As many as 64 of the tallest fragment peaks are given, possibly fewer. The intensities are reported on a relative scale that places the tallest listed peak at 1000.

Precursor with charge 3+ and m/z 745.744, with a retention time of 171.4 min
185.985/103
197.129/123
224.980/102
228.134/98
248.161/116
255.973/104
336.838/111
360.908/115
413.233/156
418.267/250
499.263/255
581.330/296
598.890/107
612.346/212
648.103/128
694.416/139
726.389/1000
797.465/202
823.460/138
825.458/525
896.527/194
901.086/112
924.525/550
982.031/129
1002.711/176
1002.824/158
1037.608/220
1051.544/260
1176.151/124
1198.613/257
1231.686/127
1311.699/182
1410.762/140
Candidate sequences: {"RNLDINVVLFNNEIYGLTK": 0.99}
Molecular formula: C101H163N27O30
Matched intensity: 75%
Backbone bonds with an ion: 12 of 18
Taxon: Chlorobaculum tepidum
Precursor neutral mass: 2234.210 Da
Residues whose order the peaks leave open: R1-D4, G16-L17, T18-K19
Interpreted peaks: 248.161: y2, 418.267: y4, 581.330: y5, 694.416: y6, 823.460: y7, 1051.544: y9, 1198.613: y10, 1311.699: y11, 1410.762: y12, 499.263: b4, 612.346: b5, 726.389: b6, 825.458: b7, 413.233: b7^2+, 924.525: b8, 1037.608: b9, 797.465: a7, 896.527: a8, 228.134: int. NL

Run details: The origin of the sample is Chlorobaculum tepidum TLS. The peptides result from digestion with trypsin. Fragmentation technique: HCD.